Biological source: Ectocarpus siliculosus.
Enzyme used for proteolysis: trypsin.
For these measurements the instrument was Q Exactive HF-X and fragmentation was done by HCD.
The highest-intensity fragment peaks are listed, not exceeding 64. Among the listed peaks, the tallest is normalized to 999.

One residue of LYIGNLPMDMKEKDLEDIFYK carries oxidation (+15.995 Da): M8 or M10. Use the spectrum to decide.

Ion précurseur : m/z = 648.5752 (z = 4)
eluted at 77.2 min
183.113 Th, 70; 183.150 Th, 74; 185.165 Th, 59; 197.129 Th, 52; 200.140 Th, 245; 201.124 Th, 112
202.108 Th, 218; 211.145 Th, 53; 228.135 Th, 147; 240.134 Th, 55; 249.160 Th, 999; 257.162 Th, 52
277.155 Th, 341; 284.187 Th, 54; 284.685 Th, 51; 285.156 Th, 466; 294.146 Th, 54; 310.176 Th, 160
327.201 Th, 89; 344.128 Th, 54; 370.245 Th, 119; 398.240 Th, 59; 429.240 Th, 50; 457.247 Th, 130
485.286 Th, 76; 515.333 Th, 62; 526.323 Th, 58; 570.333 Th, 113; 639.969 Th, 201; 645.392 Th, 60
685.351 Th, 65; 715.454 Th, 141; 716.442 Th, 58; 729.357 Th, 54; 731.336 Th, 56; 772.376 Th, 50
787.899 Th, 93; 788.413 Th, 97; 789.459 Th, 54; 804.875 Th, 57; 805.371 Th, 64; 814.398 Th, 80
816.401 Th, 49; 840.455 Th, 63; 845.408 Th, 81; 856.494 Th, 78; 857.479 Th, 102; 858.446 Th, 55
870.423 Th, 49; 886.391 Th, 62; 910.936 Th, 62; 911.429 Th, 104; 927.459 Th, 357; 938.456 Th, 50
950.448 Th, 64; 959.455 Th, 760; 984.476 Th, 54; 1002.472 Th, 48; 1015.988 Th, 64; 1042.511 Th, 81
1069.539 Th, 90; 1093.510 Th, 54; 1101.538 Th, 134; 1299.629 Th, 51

Site = M10; peptide = LYIGNLPMDM[+15.9949]KEKDLEDIFYK. When tested against y12^2 at 787.899 and y13^2 at 845.408, the placement at M10 holds and the placement at M8 does not.

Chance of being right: 95%
What each peak is:
310.176	y2
457.247	y3
570.333	y4
685.351	y5
814.398	y6
1042.511	y8
1299.629	y10
787.899	y12^2
845.408	y13^2
910.936	y14^2
959.455	y15^2
639.969	y15^3
1015.988	y16^2
1101.538	y18^2
772.376	y19^3
277.155	b2
927.459	y15-CH4SO^2
950.448	y15-H2O^2
1002.472	b17-H2O^2
249.160	a2
183.150	internal LP-CO
200.140	internal NL-CO
211.145	internal LP
228.135	internal NL
285.156	internal IGN
344.128	internal PMD
398.240	internal IGNL